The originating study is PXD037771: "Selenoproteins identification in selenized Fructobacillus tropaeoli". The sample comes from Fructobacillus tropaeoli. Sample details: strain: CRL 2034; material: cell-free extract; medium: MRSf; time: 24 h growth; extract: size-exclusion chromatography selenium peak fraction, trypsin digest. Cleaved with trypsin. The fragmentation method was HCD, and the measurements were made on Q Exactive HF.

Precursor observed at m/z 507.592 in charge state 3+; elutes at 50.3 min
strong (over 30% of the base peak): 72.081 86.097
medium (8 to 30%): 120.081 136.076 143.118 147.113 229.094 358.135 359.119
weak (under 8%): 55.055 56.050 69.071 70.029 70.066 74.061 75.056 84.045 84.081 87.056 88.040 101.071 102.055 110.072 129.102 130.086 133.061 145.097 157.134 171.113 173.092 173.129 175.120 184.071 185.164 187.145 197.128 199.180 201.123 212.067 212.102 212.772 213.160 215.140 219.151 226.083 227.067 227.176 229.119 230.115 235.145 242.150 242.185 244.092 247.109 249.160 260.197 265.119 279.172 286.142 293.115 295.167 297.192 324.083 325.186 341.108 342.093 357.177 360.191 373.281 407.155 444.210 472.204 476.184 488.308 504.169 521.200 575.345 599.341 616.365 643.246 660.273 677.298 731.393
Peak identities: 147.113 is y1; 74.061 is y1 2+; 260.197 is y2; 373.281 is y3; 187.145 is y3 2+; 488.308 is y4; 616.365 is y5; 731.393 is y6; 229.094 is b2; 358.135 is b3; 521.200 is b4; 129.102 is y1-H2O; 130.086 is y1-NH3; 242.185 is y2-H2O; 599.341 is y5-NH3; 212.067 is b2-NH3; 341.108 is b3-NH3; 504.169 is b4-NH3; 87.056 is a1; 143.118 is internal-GI-CO; 171.113 is internal-GI; 199.180 is internal-IL-CO; 201.123 is internal-ID-CO; 226.083 is internal-NE-H2O; 227.176 is internal-IL; 229.119 is internal-ID; 244.092 is internal-NE; 265.119 is internal-EY-CO; 286.142 is internal-GID; 293.115 is internal-EY; 357.177 is internal-IDQ; 359.119 is internal-DQD; 407.155 is internal-NEY; 472.204 is internal-IDQD; 72.081 is V immonium; 84.045 is E-H2O immonium; 84.081 is K-NH3 immonium; 86.097 is L/I immonium; 88.040 is D immonium; 101.071 is Q immonium; 102.055 is E immonium; 136.076 is Y immonium
Assignment: NNEYVGIDQDILK 99%
Mods: none
Formula: C66H105N17O24
Calculated mass: 1519.7518 Da
Intensity explained: 78%
Bonds covered: 9 of 12
Source protein: Glutamine-binding protein/glutamine transport system permease (glnPH2, A0A3F3H406)
Organism: Fructobacillus tropaeoli
Measured neutral mass: 1519.754 Da
Stretches of unproven order: V5-I7